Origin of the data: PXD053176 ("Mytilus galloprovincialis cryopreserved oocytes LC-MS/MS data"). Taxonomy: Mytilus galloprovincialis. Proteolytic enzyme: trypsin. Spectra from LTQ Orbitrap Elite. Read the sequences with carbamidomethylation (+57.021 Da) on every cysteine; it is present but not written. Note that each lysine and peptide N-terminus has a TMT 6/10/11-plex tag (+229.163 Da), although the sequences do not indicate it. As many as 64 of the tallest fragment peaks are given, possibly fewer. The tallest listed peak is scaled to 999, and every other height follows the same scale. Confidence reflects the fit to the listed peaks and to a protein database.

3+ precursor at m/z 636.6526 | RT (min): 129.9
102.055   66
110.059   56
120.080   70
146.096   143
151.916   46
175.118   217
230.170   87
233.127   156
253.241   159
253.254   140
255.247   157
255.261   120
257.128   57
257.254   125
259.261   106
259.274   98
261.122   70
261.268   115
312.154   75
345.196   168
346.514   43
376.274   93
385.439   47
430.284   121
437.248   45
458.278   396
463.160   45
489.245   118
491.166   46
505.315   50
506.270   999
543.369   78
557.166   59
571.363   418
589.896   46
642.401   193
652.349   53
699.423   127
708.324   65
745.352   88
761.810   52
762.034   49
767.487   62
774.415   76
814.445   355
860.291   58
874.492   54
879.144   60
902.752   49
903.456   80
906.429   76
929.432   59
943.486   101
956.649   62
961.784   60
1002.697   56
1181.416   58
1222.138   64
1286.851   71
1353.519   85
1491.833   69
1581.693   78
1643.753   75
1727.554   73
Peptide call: DLLAGDESGLSDPYAR (99%)
PTMs: only the fixed ones
Molecular formula: C79[13C]4H131N20[15N]O30
Matched intensity: 52%
Protein match: C2 domain-containing protein (MGAL_10B067015, A0A8B6FZ76)
Organism: Mytilus galloprovincialis
Precursor neutral mass: 1906.936 Da
Residues the ladder does not order: S8-L10, S11-D12, P13-A15
Assigned peaks: 506.270: y4; 571.363: b3; 458.278: b2; 814.445: b6; 175.118: y1; 642.401: b4; 345.196: b1; 233.127: int. PY-CO; 699.423: b5; 430.284: a2; 489.245: y4-NH3; 943.486: b7; 230.170: tag ion; 543.369: a3; 261.122: int. PY; 102.055: imm. E; 708.324: y6